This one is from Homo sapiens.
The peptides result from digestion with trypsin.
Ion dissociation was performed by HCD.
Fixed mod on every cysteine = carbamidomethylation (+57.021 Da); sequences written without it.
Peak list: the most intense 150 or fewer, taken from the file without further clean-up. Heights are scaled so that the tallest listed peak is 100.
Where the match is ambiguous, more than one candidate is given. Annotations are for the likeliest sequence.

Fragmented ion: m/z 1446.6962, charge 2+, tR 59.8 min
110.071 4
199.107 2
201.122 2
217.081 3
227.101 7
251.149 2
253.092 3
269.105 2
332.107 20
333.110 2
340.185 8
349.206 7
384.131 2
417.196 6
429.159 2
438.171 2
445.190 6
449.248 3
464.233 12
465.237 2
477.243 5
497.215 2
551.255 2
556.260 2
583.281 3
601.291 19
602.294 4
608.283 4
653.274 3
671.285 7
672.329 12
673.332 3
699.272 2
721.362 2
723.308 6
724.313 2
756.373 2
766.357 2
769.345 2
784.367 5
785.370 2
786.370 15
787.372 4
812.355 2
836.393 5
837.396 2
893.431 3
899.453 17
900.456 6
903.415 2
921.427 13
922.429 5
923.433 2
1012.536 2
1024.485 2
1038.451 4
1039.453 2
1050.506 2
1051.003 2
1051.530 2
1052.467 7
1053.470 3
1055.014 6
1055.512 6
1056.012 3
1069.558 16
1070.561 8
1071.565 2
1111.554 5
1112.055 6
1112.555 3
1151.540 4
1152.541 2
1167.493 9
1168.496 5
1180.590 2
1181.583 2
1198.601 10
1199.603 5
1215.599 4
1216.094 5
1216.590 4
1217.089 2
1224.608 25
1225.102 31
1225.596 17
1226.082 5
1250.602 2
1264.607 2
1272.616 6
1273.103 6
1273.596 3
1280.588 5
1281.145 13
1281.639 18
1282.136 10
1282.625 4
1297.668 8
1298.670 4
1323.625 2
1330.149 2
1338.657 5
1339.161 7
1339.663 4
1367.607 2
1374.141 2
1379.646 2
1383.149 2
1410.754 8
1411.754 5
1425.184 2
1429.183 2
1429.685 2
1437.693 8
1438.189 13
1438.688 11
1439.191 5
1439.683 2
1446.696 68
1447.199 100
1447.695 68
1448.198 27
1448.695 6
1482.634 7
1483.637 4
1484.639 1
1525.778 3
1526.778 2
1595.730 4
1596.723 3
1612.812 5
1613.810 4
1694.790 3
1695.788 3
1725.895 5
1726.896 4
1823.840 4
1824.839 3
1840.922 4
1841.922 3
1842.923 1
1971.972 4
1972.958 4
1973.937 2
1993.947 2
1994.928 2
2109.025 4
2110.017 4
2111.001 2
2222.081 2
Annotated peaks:
349.206 y3 +TTK
464.233 y4 +D
601.291 y5 +H
672.329 y6 +A
786.370 y7 +N
899.453 y8 +L
1012.536 y9 +I
1069.558 y10 +G
1198.601 y11 +E
1297.668 y12 +V
1410.754 y13 +I
1525.778 y14 +D
1612.812 y15 +S
1725.895 y16 +L
1840.922 y17 +D
1971.972 y18 +M
2109.025 y19 +H
1055.014 y19^2+
1111.554 y20^2+ +L
1224.608 y22^2+ +PE
1281.145 y23^2+ +I
1338.657 y24^2+ +D
217.081 b2 +TD
332.107 b3 +D
445.190 b4 +I
671.285 b6 +PE
784.367 b7 +L
921.427 b8 +H
1052.467 b9 +M
1167.493 b10 +D
1280.588 b11 +L
1367.607 b12 +S
1482.634 b13 +D
1595.730 b14 +I
1694.790 b15 +V
1823.840 b16 +E
1993.947 b18 +GI
583.281 y5-H2O
769.345 y7-NH3
1180.590 y11-H2O
1215.599 y22-H2O^2+
1330.149 y24-NH3^2+
653.274 b6-H2O
766.357 b7-H2O
903.415 b8-H2O
417.196 a4
756.373 a7
893.431 a8
1437.693 precursor-H2O^2+
1446.696 precursor^2+
199.107 int(PE-CO)
201.122 int(LS)
227.101 int(PE)
251.149 int(LH)
253.092 int(HD)
269.105 int(HM)
340.185 int(IPE)
384.131 int(HMD)
438.171 int(NAHD)
477.243 int(PELH)
497.215 int(LHMD)
608.283 int(PELHM)
723.308 int(PELHMD)
110.071 imm. H
333.110 b3 iso1
465.237 y4 iso1
602.294 y5 iso1
673.332 y6 iso1
724.313 int(PELHMD) iso1
785.370 b7 iso1
787.372 y7 iso1
900.456 y8 iso1
922.429 b8 iso1
923.433 b8 iso2
1053.470 b9 iso1
1055.512 y19^2+ iso1
1056.012 y19^2+ iso2
1070.561 y10 iso1
1071.565 y10 iso2
1112.055 y20^2+ iso1
1112.555 y20^2+ iso2
1168.496 b10 iso1
1181.583 y11-H2O iso1
1199.603 y11 iso1
1216.094 y22-H2O^2+ iso1
1216.590 y22-H2O^2+ iso2
1217.089 y22-H2O^2+ iso3
1225.102 y22^2+ iso1
1225.596 y22^2+ iso2
1281.639 y23^2+ iso1
1282.136 y23^2+ iso2
1298.670 y12 iso1
1339.161 y24^2+ iso1
1339.663 y24^2+ iso2
1411.754 y13 iso1
1438.189 precursor-H2O^2+ iso1
1438.688 precursor-H2O^2+ iso2
1439.191 precursor-H2O^2+ iso3
1447.199 precursor^2+ iso1
1447.695 precursor^2+ iso2
1448.198 precursor^2+ iso3
1483.637 b13 iso1
1484.639 b13 iso2
1526.778 y14 iso1
1596.723 b14 iso1
1613.810 y15 iso1
1695.788 b15 iso1
1726.896 y16 iso1
1824.839 b16 iso1
1841.922 y17 iso1
1842.923 y17 iso2
1972.958 y18 iso1
2110.017 y19 iso1
Likeliest peptide: TDDIPELHMDLSDIVEGILNAHDTTK
Match confidence: confident
Modified residues: none
Elemental formula: C123H198N32O46S
Calculated monoisotopic mass: 2891.3859 Da
Error: -2.8 ppm
Intensity explained: 90%
Neutral mass: 2891.378 Da
Stretches of unproven order: T1-D2, P5-E6, T24-K26